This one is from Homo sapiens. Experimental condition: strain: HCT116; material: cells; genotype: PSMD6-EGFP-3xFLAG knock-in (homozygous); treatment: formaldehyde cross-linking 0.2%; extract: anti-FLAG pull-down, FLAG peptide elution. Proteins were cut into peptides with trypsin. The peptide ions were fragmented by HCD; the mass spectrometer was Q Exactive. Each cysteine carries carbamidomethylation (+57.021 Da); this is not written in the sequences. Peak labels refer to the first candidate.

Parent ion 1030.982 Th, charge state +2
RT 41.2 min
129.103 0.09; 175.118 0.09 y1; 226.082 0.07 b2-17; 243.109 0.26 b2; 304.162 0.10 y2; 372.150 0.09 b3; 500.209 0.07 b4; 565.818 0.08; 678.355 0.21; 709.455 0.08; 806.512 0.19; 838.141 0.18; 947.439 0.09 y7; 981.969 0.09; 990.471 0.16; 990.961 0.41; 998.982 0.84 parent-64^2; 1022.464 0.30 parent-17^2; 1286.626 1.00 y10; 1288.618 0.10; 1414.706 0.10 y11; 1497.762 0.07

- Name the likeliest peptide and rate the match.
  NQEQM[Oxidation]KPLEEKQEEER, 0.99

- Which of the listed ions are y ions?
  y1, y2, y7, y10 and y11.

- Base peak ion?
  That peak, m/z 1286.626, is y10: the last 10 residues (PLEEKQEEER), charge 1+.

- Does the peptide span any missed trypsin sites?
  1 missed: after K11.